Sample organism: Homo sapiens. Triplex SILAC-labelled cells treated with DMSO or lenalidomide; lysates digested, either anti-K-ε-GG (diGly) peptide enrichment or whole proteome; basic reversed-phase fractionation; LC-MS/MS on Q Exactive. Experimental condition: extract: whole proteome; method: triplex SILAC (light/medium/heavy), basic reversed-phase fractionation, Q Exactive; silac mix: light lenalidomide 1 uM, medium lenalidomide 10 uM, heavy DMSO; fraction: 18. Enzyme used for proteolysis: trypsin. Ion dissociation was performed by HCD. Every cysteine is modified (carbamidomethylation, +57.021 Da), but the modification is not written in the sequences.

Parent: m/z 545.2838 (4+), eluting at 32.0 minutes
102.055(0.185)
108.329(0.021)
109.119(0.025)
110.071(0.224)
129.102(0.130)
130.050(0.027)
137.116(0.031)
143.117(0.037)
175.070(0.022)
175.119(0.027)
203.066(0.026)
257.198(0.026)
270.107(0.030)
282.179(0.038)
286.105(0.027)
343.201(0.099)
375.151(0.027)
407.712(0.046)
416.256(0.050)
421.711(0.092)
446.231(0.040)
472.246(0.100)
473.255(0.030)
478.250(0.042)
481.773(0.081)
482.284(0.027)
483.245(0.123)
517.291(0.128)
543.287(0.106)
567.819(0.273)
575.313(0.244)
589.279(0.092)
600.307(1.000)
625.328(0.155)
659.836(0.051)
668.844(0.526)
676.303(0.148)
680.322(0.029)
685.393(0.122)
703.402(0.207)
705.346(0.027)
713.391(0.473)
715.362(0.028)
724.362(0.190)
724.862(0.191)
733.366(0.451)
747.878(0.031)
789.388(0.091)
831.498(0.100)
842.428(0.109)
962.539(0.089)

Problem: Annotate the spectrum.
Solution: 175.119 y1 +R; 575.313 y5; 703.402 y6 +K; 831.498 y7 +K; 416.256 y7^2+; 962.539 y8 +M; 481.773 y8^2+; 517.291 y9^2+ +A; 567.819 y10^2+ +T; 625.328 y11^2+ +D; 668.844 y12^2+ +S; 446.231 y12^3+; 733.366 y13^2+ +E; 472.246 b4; 543.287 b5 +A; 600.307 b6 +G; 713.391 b7 +L; 842.428 b8 +E; 685.393 y6-H2O; 343.201 y6-H2O^2+; 473.255 y8-NH3^2+; 659.836 y12-H2O^2+; 724.362 y13-H2O^2+; 724.862 y13-NH3^2+; 175.070 int(SD-CO); 203.066 int(SD); 257.198 int(KK); 375.151 int(SDTA); 102.055 imm(E)

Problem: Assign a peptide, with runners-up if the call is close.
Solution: LRSDAGLESDTAMKKGETLR, probability 99%

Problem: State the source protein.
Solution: Nucleolar RNA helicase 2 (DDX21, Q9NR30), residues 5 to 24.

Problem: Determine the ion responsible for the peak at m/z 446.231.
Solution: The peak at m/z 446.231 belongs to y12^3+, i.e. the last 12 residues (SDTAMKKGETLR), charge 3+.

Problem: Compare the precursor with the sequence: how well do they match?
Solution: m/z calculated: 545.2850. Resulting error: -2.3 ppm.

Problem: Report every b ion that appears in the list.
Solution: b4, b5, b6, b7 and b8.